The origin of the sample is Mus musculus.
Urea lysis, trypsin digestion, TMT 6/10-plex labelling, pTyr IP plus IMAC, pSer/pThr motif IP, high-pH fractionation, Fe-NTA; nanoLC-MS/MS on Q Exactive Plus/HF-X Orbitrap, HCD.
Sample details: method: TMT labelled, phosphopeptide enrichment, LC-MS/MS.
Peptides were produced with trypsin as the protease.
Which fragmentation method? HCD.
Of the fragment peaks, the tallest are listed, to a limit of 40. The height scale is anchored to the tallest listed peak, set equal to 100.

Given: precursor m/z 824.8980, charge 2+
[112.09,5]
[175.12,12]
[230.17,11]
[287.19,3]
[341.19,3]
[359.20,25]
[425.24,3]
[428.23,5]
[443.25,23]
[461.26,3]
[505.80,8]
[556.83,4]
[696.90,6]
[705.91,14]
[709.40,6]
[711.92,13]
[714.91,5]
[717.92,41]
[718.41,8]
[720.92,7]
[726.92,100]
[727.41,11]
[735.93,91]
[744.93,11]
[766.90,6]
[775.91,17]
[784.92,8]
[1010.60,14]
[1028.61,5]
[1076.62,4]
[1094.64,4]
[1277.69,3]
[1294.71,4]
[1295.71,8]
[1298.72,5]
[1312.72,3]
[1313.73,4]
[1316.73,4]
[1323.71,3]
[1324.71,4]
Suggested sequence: [+229.1629]-GSS[+79.9663]PK[+229.1629]QS[+79.9663]PSR (0.85); else [+229.1629]-GS[+79.9663]SPK[+229.1629]QS[+79.9663]PSR (0.05)
Modified residues: a TMT 6/10/11-plex tag on the N-terminus, phosphorylation on S3, a TMT 6/10/11-plex tag on K5 and phosphorylation on S7 | Monoisotopic mass: 1647.7788 Da | Protein match: Catenin delta-2 (Ctnnd2, O35927) | Protein positions: 294-303 | Organism: Mus musculus | Residues whose order the peaks leave open: S2-S7, P8-S9
Peak identities for the first candidate: 112.09 -> imm. R-17, 175.12 -> y1, 230.17 -> cleaved tag, 287.19 -> b1, 341.19 -> y3-18, 359.20 -> y3, 428.23 -> y4-98, 443.25 -> b3-98, 505.80 -> y7-98^2, 775.91 -> prec-98^2, 1010.60 -> y7-98